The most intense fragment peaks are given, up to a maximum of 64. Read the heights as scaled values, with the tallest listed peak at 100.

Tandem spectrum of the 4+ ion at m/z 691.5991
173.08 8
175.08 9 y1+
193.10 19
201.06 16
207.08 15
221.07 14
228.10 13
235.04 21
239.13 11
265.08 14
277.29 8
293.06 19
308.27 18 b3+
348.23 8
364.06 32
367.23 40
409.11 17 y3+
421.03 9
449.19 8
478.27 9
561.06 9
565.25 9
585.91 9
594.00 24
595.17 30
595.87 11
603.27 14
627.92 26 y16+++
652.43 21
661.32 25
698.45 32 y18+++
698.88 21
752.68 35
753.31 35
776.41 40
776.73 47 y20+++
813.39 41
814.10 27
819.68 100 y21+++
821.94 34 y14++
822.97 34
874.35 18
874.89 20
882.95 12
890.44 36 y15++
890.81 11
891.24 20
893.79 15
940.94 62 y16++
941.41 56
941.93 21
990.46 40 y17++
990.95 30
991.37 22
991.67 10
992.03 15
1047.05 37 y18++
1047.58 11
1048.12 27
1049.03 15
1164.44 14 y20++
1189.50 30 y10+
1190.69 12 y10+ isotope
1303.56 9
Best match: SGYEAYLVTHNLLISH[Carbamidomethyl]AEAVEAYR
Assignment confidence: about even
Other contenders: SGYEAYLVTHNLLISHAEAVE[Carbamidomethyl]AYR, less likely; SGYEAYLVTHNLLISHAE[Carbamidomethyl]AVEAYR, less likely
Localization is not certain.

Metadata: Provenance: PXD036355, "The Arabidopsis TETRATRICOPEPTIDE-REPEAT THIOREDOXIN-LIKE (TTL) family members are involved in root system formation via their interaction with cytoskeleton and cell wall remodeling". Species of origin: Arabidopsis thaliana. Recorded for this sample: material: seedlings (2-week-old); extract: anti-GFP immunoprecipitate. Digestion: trypsin. The instrument used was Orbitrap Fusion. Fragment m/z values are accurate only to about 0.5.